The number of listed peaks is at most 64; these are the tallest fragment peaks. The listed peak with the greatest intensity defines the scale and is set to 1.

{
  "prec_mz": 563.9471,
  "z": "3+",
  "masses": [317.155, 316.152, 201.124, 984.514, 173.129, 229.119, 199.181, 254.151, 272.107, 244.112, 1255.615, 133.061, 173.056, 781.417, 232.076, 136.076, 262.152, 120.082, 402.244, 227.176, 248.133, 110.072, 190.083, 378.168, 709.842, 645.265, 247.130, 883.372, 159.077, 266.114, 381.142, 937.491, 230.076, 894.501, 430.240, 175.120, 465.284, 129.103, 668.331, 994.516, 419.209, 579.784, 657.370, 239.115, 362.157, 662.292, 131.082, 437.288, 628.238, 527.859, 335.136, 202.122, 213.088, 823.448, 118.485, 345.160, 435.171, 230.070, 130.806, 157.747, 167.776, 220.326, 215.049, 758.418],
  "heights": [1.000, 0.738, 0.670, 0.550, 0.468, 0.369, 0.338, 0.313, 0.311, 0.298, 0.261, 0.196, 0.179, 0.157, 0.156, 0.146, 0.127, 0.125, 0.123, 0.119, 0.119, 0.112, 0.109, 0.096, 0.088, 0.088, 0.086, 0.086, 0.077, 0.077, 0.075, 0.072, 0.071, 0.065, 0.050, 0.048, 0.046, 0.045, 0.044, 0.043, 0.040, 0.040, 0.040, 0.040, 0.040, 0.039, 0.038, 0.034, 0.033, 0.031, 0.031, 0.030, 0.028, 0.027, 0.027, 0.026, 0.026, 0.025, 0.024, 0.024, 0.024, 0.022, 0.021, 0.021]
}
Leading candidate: ASLYPC(+71.04)PETPQERK
Estimated probability: 90%
Competing matches: nothing close
PTMs: propionamide on C6; Monoisotopic mass: 1688.8192 Da; Intensity explained: 18%; Cleavages seen: 7 of 13; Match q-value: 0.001; Species: Mus musculus; Neutral mass: 1688.819 Da; Order taken from the database: A1-S2, P7-E8, P10-K14
Peak assignments:
y1-H2O 129.103
a2 131.082
immonium Y 136.076
b2 159.077
b3-H2O 254.151
y9²⁺ 579.784
y5 657.370
y11²⁺ 709.842
y6 758.418
y8 984.514
y10 1255.615

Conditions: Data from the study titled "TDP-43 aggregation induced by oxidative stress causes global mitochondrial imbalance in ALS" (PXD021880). Sample species: Mus musculus. Cleavage enzyme: trypsin. Spectra were acquired on Q Exactive HF. Fragment peaks have been charge-reduced to 1+ wherever their charge could be determined.